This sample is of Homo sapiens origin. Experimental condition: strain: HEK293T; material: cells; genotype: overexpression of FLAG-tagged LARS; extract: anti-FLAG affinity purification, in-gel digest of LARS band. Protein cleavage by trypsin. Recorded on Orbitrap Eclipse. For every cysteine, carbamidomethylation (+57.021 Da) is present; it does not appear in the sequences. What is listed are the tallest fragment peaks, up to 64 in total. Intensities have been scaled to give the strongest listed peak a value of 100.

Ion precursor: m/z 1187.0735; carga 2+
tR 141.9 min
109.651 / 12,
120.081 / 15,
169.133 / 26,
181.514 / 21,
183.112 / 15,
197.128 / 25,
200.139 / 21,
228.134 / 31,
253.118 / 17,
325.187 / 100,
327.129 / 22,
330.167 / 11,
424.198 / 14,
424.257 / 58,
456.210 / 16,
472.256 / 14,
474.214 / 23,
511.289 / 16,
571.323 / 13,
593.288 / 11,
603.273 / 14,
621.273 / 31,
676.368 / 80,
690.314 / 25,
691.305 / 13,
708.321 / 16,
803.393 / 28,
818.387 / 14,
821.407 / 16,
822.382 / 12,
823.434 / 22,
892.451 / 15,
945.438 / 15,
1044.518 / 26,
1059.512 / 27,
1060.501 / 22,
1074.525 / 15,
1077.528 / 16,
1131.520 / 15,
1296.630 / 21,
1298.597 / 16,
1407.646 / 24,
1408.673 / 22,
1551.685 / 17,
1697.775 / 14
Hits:
1. SGSLEFSIAGQPNDFFPVQVSF - strong, 90%
Molecular formula: C110H157N25O34; Cleavages seen: 8 of 21; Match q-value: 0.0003; Species: Homo sapiens; Specificity: one end was not made by the enzyme; Residues the ladder does not order: S1-E5, F6-S7, G10-Q11, P12-F15, P17-V20, S21-F22
Fragment matches:
109.651 / 12 none,
120.081 / 15 imm(F),
169.133 / 26 PV-CO internal,
181.514 / 21 none,
183.112 / 15 none,
197.128 / 25 PV internal,
200.139 / 21 VQ-CO internal,
228.134 / 31 VQ internal,
253.118 / 17 y2,
325.187 / 100 PVQ internal,
327.129 / 22 PND internal,
330.167 / 11 SLE internal,
424.198 / 14 none,
424.257 / 58 PVQV internal,
456.210 / 16 b5-H2O,
472.256 / 14 FPVQ internal,
474.214 / 23 b5,
511.289 / 16 PVQVS internal,
571.323 / 13 none,
593.288 / 11 none,
603.273 / 14 b6-H2O,
621.273 / 31 none,
676.368 / 80 y6,
690.314 / 25 b7-H2O,
691.305 / 13 none,
708.321 / 16 b7,
803.393 / 28 b8-H2O,
818.387 / 14 none,
821.407 / 16 b8,
822.382 / 12 none,
823.434 / 22 y7,
892.451 / 15 b9,
945.438 / 15 none,
1044.518 / 26 none,
1059.512 / 27 b11-H2O,
1060.501 / 22 b11-NH3,
1074.525 / 15 none,
1077.528 / 16 b11,
1131.520 / 15 none,
1296.630 / 21 y11,
1298.597 / 16 none,
1407.646 / 24 y12-NH3,
1408.673 / 22 none,
1551.685 / 17 none,
1697.775 / 14 b16